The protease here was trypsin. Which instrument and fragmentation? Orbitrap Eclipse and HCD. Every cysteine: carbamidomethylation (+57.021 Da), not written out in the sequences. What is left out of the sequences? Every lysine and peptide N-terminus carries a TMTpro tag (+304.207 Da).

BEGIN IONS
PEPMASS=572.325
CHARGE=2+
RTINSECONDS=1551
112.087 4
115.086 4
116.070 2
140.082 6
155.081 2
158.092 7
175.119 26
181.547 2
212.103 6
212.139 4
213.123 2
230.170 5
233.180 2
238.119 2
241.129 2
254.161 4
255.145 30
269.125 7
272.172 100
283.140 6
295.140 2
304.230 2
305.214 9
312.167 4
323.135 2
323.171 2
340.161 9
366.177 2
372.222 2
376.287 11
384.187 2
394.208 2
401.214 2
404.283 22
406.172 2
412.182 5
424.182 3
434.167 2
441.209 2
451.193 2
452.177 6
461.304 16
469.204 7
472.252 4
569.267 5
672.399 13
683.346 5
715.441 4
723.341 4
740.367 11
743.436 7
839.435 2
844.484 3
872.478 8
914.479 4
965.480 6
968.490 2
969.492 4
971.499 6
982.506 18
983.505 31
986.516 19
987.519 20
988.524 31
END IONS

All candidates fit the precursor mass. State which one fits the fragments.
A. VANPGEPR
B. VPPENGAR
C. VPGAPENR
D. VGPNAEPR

(D)
The number of matched b and y ions is 7 for A, 3 for B, 3 for C and 11 for D.

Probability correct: 0.99
Ions assigned: 175.12 [y1] | 272.17 [y2] | 401.21 [y3] | 472.25 [y4] | 683.35 [y6] | 740.37 [y7] | 404.28 [b1] | 461.30 [b2] | 672.40 [b4] | 743.44 [b5] | 872.48 [b6] | 158.09 [y1-NH3] | 254.16 [y2-H2O] | 255.15 [y2-NH3] | 384.19 [y3-NH3] | 569.27 [y5-NH3] | 723.34 [y7-NH3] | 376.29 [a1] | 715.44 [a5] | 844.48 [a6] | 155.08 [int(GP)] | 212.10 [int(PN)] | 269.13 [int(GPN)] | 283.14 [int(PNA)] | 340.16 [int(GPNA)] | 412.18 [int(PNAE)] | 112.09 [imm(R-NH3)] | 305.21 [intact tag]